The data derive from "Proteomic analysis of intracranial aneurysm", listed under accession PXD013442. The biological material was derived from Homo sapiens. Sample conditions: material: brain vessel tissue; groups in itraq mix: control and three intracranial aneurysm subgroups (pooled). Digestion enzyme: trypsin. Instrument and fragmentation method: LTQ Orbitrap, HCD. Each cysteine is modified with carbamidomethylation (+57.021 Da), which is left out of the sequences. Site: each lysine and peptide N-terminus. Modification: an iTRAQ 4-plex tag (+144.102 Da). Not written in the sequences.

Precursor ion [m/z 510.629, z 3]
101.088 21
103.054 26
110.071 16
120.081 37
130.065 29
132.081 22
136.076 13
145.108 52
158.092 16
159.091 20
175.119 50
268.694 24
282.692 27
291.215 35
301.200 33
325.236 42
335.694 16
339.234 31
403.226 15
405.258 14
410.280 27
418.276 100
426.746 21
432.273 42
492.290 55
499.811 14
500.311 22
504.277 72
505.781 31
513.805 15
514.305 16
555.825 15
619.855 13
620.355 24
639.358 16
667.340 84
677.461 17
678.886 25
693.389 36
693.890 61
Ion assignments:
175.119,y1 +R
403.226,y3 +LD
504.277,y4 +T
667.340,y5 +Y
619.855,y8^2 +KLW
282.692,b2^2 +FK
677.461,b3 +L
339.234,b3^2
432.273,b4^2 +W
513.805,b5^2 +Y
158.092,y1-NH3
120.081,imm F
136.076,imm Y
159.091,imm W
145.108,tag ion
514.305,b5^2 iso1
Call: FKLWYTLDR
Confidence in the match: 0.99
Lower-ranked matches: none close
PTMs: only the fixed ones; Bonds covered: 7 of 8; From protein: NADH-cytochrome b5 reductase 3 (CYB5R3, P00387); Protein's organism: Homo sapiens; Observed mass: 1528.865 Da